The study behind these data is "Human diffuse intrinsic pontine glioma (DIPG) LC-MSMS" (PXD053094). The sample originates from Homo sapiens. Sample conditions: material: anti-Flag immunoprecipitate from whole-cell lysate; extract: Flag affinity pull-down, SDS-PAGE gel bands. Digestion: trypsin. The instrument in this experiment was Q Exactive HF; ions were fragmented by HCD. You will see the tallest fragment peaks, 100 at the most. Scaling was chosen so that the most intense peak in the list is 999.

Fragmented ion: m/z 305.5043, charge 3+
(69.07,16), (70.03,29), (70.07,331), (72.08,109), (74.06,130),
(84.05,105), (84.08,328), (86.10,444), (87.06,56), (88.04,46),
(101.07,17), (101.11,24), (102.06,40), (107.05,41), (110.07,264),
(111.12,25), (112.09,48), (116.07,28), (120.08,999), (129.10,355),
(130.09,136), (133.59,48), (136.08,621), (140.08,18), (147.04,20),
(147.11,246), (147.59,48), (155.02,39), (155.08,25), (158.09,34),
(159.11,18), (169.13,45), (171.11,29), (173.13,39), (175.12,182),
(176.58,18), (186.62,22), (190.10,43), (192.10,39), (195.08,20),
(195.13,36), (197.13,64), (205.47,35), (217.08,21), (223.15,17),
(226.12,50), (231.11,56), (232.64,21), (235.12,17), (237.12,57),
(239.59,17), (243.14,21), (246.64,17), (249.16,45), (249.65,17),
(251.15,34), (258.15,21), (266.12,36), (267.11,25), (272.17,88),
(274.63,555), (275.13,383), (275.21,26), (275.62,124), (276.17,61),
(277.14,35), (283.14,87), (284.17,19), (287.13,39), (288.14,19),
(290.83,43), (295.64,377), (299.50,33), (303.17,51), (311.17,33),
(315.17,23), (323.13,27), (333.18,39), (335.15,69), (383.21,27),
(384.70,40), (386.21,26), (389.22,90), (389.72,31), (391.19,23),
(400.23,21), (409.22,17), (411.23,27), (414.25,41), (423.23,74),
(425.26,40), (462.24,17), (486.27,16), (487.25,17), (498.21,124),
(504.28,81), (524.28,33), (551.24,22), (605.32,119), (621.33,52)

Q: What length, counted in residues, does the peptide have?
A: It contains 7 residues.

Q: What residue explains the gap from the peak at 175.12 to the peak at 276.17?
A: Observed difference: 101.05. Matching residue: threonine (T). Residue mass: 101.05.

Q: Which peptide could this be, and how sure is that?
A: HRPTFTR
Est. probability: 98%

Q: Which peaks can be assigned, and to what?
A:
- immonium F, 120.08
- immonium P, 70.07
- immonium H, 110.07
- y1, 175.12
- immonium T, 74.06
- y6^2, 389.22
- y3, 423.23
- y2, 276.17
- y5, 621.33
- b2^2, 147.59
- immonium R-17, 112.09
- b2-17, 277.14
- y1-17, 158.09
- y4, 524.28
- p-18^3, 299.50
- y5^2, 311.17
- b4^2, 246.64